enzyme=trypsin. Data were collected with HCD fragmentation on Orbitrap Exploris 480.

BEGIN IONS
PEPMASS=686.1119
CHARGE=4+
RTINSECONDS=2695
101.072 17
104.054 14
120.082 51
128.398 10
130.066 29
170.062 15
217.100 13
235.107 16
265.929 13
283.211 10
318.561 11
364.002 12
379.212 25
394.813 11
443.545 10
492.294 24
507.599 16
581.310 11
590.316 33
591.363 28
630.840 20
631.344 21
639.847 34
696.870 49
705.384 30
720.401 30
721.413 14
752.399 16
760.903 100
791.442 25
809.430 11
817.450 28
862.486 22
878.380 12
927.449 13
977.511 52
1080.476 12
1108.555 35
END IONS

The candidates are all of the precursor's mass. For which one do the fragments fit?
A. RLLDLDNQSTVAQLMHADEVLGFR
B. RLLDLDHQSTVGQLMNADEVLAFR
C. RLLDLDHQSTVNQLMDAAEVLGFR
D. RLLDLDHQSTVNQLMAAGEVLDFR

Option C, RLLDLDHQSTVNQLMDAAEVLGFR. Ion types: b and y; matched: 4 for A, 2 for B, 14 for C and 8 for D.

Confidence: 99%
Fragment assignments: imm. Q = 101.072; imm. M = 104.054; imm. F = 120.082; y3 = 379.212; y4 = 492.294; b13+++ = 507.599; b10-H2O++ = 581.310; b10++ = 590.316; y5 = 591.363; b11-H2O++ = 630.840; b11-NH3++ = 631.344; b11++ = 639.847; b12++ = 696.870; y6 = 720.401; b13-NH3++ = 752.399; b13++ = 760.903; y7 = 791.442; b14++ = 817.450; y8 = 862.486; y9 = 977.511; y10 = 1108.555